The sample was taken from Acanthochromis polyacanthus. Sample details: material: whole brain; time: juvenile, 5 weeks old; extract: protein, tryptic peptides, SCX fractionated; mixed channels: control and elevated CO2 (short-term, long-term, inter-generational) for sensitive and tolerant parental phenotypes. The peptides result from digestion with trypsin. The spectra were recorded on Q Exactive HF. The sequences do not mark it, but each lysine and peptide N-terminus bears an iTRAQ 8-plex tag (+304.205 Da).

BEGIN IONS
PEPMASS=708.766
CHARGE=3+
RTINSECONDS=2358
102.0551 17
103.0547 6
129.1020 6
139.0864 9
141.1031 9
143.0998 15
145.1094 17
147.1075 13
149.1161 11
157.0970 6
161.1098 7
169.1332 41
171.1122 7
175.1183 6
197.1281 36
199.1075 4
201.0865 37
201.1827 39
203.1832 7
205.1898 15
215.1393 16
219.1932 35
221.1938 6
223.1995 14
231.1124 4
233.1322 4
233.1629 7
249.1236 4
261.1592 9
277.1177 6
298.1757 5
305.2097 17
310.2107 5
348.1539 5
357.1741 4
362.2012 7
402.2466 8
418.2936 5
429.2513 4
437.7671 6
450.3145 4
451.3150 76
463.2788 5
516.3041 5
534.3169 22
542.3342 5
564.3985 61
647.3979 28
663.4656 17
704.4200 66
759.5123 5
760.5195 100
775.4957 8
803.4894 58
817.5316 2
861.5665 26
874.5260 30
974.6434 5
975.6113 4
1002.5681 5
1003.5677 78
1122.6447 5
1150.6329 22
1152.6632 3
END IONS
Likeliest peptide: GTALGVAEFLTPVLK - 0.99
Modifications: only the fixed ones | Calculated mass: 2123.2816 Da | Cleavages seen: 13 of 14 | Precursor neutral mass: 2123.276 Da | Residues the ladder does not order: G1-T2
Explained peaks: y_1 (451.3150), y_2 (564.3985), y_3 (663.4656), y_4 (760.5195), y_5 (861.5665), y_6 (974.6434), b_2 (463.2788), b_3 (534.3169), b_4 (647.3979), b_5 (704.4200), b_6 (803.4894), b_7 (874.5260), b_8 (1003.5677), b_9 (1150.6329), b_3-H2O (516.3041), a_6 (775.4957), a_9 (1122.6447), int GV-CO (129.1020), int GV (157.0970), int PV-CO (169.1332), int LG (171.1122), int PV (197.1281), int TP (199.1075), int AE (201.0865), int LT (215.1393), int FL-CO (233.1629), int EF-CO (249.1236), int FL (261.1592), int EF (277.1177), int TPV (298.1757), int PVL (310.2107), int AEF (348.1539), int GVAE (357.1741), immonium E (102.0551), tag ion (305.2097)